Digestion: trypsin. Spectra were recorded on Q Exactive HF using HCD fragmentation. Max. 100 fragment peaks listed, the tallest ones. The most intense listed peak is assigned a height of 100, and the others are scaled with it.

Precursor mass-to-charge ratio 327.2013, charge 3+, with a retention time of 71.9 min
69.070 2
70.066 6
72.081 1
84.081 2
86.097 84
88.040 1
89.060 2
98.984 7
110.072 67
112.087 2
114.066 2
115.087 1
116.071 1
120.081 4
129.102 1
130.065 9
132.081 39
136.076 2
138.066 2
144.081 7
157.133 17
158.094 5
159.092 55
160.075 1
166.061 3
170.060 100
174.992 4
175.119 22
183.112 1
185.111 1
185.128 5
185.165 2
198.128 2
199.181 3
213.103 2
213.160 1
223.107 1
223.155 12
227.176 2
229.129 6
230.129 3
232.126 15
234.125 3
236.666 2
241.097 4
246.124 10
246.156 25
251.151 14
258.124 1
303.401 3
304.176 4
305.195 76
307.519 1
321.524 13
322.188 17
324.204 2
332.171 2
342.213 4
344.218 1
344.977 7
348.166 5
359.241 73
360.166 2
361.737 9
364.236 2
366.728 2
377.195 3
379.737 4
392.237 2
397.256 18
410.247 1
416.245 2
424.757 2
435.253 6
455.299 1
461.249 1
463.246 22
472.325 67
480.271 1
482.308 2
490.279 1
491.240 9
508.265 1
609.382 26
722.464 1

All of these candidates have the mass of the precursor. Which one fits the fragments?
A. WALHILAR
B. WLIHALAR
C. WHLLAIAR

A
Matched fragment ions of the b and y series: 12 for A, 4 for B and 4 for C.

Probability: 99%
Labelled peaks:
y1+: 175.119
y2+: 246.156
y3+: 359.241
y4+: 472.325
y4++: 236.666
y5+: 609.382
y5++: 305.195
y6+: 722.464
y6++: 361.737
y7++: 397.256
b2+: 258.124
b4+: 508.265
y1-NH3+: 158.094
y2-NH3+: 229.129
y3-NH3+: 342.213
y4-NH3+: 455.299
a2+: 230.129
a4+: 480.271
precursor-NH3+++: 321.524
int AL-CO: 157.133
int AL: 185.128
int IL-CO: 199.181
int LH-CO: 223.155
int IL: 227.176
int LH: 251.151
int ALH: 322.188
int LHI: 364.236
L/I immonium: 86.097
H immonium: 110.072
R-NH3 immonium: 112.087
W immonium: 159.092